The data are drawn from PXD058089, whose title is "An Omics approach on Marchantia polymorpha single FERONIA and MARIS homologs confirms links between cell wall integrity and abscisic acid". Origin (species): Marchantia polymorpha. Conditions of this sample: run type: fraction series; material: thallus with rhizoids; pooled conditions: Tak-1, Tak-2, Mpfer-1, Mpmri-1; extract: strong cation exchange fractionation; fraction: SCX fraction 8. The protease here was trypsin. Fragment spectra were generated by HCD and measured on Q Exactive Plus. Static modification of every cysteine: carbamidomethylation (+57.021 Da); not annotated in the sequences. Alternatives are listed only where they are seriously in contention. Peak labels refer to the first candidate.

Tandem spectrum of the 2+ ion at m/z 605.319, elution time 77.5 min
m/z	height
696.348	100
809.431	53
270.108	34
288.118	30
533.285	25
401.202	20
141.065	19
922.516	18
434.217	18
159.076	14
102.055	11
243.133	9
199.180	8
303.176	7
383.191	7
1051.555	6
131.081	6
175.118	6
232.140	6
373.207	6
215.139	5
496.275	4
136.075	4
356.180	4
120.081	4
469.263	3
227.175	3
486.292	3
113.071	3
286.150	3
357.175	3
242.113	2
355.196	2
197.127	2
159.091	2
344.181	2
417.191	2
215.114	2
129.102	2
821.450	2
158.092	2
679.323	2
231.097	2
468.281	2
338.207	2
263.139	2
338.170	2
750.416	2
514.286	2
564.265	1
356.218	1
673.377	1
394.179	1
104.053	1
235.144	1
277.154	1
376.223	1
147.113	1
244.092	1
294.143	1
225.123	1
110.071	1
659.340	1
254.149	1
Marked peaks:
- 102.06: imm E
- 104.05: imm M
- 131.08: a2
- 136.08: imm Y
- 141.07: b2-18
- 158.09: y1-17
- 159.08: b2
- 175.12: y1
- 199.18: int LI-28
- 215.11: y2-17
- 215.14: int EL-28
- 225.12: int EL-18
- 227.18: int LI
- 231.10: int TE
- 232.14: y2
- 235.14: int YV-28
- 243.13: int EL
- 263.14: int YV
- 270.11: b3-18
- 277.15: int IY
- 286.15: y3-17
- 288.12: b3
- 303.18: y3
- 338.21: int ELI-18
- 344.18: int TEL
- 356.22: int ELI
- 373.21: a4
- 376.22: int IYV
- 383.19: b4-18
- 394.18: int YVM
- 401.20: b4
- 417.19: y4-17
- 434.22: y4
- 486.29: a5
- 496.28: b5-18
- 514.29: b5
- 533.29: y5
- 659.34: b6-18
- 679.32: y6-17
- 696.35: y6
- 809.43: y7
- 922.52: y8
- 1051.56: y9
Best candidate: GTELIYVMAGR
How sure: confident
Also possible: nothing close
Formula: C53H88N14O16S; Calculated mass: 1208.6223 Da; Matched intensity: 91%; Backbone bonds with an ion: 9 of 10; Residues whose order the peaks leave open: G1-T2